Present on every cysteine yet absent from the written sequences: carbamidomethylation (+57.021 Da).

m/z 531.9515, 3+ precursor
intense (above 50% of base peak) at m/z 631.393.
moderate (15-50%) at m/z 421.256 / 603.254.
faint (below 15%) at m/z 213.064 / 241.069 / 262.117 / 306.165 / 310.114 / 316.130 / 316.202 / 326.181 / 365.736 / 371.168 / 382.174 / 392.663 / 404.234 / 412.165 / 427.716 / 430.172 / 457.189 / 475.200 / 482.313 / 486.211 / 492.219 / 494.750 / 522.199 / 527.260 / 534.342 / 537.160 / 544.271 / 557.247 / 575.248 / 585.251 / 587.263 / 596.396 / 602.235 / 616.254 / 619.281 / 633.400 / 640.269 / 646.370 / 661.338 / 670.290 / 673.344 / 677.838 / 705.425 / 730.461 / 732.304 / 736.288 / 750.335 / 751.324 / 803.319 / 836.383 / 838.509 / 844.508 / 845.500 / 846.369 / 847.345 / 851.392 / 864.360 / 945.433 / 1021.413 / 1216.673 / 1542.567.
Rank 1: QMTGGQFNVPIVFR
Posterior probability: 0.90
Close rivals: none
Modifications: none; Elemental formula: C72H112N20O19S; Calculated monoisotopic mass: 1592.8133 Da; Error: +12.1 ppm; Observed mass: 1592.833 Da
Matched peaks:
- 316.202: y5^2
- 365.736: y6^2
- 404.234: y3-17
- 421.256: y3
- 457.189: b5-18
- 475.200: b5
- 534.342: y4
- 585.251: b6-18
- 603.254: b6
- 631.393: y5
- 730.461: y6
- 732.304: b7-18
- 750.335: b7
- 844.508: y7
- 846.369: b8-18
- 847.345: b8-17
- 864.360: b8
- 945.433: b9-18

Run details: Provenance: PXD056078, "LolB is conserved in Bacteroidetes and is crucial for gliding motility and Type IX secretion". This sample is of Flavobacterium johnsoniae origin. enzyme=trypsin. Tandem mass spectra were obtained on timsTOF Pro.